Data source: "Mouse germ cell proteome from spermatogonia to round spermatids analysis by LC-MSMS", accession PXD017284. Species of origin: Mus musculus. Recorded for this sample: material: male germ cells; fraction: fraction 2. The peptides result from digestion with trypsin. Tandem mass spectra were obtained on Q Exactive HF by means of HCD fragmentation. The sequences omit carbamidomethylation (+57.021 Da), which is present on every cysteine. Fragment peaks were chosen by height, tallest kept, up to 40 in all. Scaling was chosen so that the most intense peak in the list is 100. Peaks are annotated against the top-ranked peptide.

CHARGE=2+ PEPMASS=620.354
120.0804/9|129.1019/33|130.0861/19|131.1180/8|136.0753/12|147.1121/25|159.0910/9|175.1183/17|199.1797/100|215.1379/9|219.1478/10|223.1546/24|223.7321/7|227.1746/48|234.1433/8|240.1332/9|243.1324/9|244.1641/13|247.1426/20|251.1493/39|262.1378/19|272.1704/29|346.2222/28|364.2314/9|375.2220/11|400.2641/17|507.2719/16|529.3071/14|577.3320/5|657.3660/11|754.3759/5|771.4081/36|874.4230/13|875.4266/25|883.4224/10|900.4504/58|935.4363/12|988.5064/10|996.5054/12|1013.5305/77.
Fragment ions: 175.1183 [y1], 199.1797 [a2], 215.1379 [int(IE-CO)], 227.1746 [b2], 243.1324 [int(IE)], 272.1704 [y2], 400.2641 [y3], 507.2719 [y8++], 529.3071 [y4], 657.3660 [y5], 754.3759 [y6-NH3], 771.4081 [y6], 883.4224 [y7-NH3], 900.4504 [y7], 996.5054 [y8-NH3], 1013.5305 [y8]
First choice: LIIENQEKPR (near certain, 99%)
Modified residues: none | Formula: C54H94N16O17 | Matched intensity: 55% | Bonds covered: 8 of 9 | Protein match: LYR motif-containing protein 4 (Lyrm4, Q8K215) | Species: Mus musculus | Precursor neutral mass: 1238.693 Da | Order taken from the database: none